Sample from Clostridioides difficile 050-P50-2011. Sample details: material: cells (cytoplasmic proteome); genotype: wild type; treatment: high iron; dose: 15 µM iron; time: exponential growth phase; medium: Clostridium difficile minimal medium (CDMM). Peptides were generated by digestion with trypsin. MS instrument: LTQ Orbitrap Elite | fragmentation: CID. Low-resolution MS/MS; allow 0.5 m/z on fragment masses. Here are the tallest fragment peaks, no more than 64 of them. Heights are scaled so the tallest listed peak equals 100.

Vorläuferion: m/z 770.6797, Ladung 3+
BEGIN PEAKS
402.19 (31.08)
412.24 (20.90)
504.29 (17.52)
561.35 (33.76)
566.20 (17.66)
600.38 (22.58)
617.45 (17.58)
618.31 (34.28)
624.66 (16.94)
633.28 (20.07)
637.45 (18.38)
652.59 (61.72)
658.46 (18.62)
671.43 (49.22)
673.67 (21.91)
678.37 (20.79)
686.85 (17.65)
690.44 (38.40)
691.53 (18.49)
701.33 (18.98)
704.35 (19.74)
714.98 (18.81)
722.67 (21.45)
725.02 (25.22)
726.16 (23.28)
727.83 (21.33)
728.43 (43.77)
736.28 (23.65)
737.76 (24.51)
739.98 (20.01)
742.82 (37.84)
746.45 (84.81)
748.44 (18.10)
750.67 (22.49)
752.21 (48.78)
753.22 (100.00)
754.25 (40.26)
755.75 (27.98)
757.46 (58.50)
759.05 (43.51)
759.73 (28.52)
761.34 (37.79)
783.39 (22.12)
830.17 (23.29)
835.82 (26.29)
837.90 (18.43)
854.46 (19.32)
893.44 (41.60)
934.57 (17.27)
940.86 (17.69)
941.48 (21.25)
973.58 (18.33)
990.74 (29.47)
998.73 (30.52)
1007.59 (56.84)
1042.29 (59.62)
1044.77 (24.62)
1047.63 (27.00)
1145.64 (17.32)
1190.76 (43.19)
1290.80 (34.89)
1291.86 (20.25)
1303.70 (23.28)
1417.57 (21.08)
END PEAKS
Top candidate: TNDVNNSSDENINFESQINR
Probability: 99%
Mods: none
Chemical formula: C92H144N30O40
Calculated monoisotopic mass: 2309.0156 Da
Mass error: +0.7 ppm
Intensity explained: 27%
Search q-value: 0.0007
Neutral mass: 2309.017 Da
Annotation: 402.19 is y3 +INR; 617.45 is y5 +SQ; 746.45 is y6 +E; 893.44 is y7 +F; 1007.59 is y8 +N; 504.29 is y8^2; 618.31 is y10^2 +NI; 739.98 is y12^2 +DE; 940.86 is y16^2; 990.74 is y17^2 +V; 658.46 is b6; 1303.70 is b12; 652.59 is b12^2; 1417.57 is b13 +N; 600.38 is y5-17; 412.24 is b4-18